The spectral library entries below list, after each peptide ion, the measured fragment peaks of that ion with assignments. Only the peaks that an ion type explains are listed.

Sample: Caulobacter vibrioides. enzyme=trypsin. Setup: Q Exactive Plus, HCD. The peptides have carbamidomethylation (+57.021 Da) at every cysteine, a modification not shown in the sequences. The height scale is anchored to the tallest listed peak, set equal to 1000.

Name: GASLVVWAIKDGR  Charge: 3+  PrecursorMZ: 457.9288
101.071[1000] a2
129.066[790] b2
159.091[302] immonium W
173.129[858] int. SL-CO
175.118[209] y1
201.124[525] int. SL
216.097[212] b3
232.140[894] y2
300.192[512] int. SLV
423.233[754] y7 2+
472.766[328] y8 2+
522.303[258] y9 2+
588.343[235] y5
659.381[596] y6
845.464[986] y7
How sure: confident